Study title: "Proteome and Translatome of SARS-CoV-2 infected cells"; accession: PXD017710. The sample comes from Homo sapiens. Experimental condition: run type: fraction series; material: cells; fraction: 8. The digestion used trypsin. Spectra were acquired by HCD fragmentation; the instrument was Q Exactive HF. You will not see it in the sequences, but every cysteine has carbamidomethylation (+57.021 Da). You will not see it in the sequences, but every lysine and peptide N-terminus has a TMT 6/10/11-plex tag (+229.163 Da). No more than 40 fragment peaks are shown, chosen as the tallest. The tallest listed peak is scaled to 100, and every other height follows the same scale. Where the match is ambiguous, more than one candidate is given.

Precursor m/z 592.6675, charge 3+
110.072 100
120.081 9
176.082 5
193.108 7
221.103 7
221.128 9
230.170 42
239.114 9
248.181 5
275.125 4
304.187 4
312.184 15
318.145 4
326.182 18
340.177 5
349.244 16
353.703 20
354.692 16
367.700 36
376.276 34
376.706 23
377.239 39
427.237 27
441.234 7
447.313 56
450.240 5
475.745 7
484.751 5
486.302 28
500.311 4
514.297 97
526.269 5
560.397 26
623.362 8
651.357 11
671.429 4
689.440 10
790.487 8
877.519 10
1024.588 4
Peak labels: 110.072 [immonium H] | 514.297 [b2] | 447.313 [y2] | 230.170 [cleaved tag] | 377.239 [b1] | 367.700 [b4-H2O++] | 376.276 [y1] | 486.302 [a2] | 560.397 [y3] | 376.706 [b4++] | 326.182 [b3++] | 349.244 [a1] | 651.357 [b3] | 689.440 [y4] | 877.519 [y6] | 120.081 [immonium F] | 239.114 [int. HT] | 790.487 [y5] | 623.362 [a3] | 441.234 [b5-H2O++] | 221.103 [int. HT-H2O] | 484.751 [b6-H2O++] | 450.240 [b5++] | 1024.588 [y7] | 275.125 [int. HH] | 671.429 [y4-H2O]
Peptide matches:
1. FHHTFSTEIAK (confidence 0.99)
Modified residues: only the fixed ones; Chemical formula: C77[13C]8H128N18[15N]2O21; Theoretical neutral mass: 1774.9772 Da; Intensity explained: 82%; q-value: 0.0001